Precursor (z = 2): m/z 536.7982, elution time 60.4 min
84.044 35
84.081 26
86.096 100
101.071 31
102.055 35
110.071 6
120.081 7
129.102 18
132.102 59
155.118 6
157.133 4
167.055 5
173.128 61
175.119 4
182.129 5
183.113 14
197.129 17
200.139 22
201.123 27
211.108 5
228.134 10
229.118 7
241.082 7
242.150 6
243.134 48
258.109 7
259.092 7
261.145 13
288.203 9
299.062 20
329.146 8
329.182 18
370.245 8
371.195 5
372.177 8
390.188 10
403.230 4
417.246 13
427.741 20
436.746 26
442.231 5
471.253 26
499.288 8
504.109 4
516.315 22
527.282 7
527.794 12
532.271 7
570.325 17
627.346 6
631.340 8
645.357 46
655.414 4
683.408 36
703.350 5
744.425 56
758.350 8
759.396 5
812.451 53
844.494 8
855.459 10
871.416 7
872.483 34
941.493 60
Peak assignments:
mz,ion
132.102,y1
261.145,y2
390.188,y3
703.350,y6
370.245,b3
499.288,b4
570.325,b5
683.408,b6
812.451,b7
941.493,b8
471.253,b8²⁺
243.134,y2-H2O
372.177,y3-H2O
655.414,a6
527.794,precursor-H2O²⁺
329.146,int(QEA)
371.195,int(IQE)
442.231,int(IQEA)
84.044,immonium E-H2O
84.081,immonium K-NH3
86.096,immonium L/I
101.071,immonium Q
102.055,immonium E
Peptide: KIQEALEEL 99%
Chemical formula: C47H81N11O17; Mass error: +0.6 ppm; Share of listed intensity explained: 51%; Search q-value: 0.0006; Source protein: DNA excision repair protein ERCC-6-like (ERCC6L, Q2NKX8); Residues: 62-70; Taxon: Homo sapiens; Precursor neutral mass: 1071.582 Da
Looks chimeric with: SLQVEVERL [z=2] - b2 201.123, y2 288.203, b3 329.182, y3 417.246, y4 516.315, y5 645.357, y6 744.425, y7 872.483

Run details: Organism: Homo sapiens. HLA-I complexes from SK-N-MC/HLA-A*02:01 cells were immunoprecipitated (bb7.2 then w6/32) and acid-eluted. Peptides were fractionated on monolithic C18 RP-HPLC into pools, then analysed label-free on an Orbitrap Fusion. Conditions of this sample: run type: fraction series; strain: SK-N-MC expressing HLA-A*02:01; material: cells; health: Ewing sarcoma; treatment: interferon gamma; dose: 100 IU/mL; time: 24 h; extract: HLA class I peptides (bb7.2 immunoprecipitation); fraction: 1. Enzyme field: none; sample not digested. MS instrument: Orbitrap Fusion | fragmentation: HCD.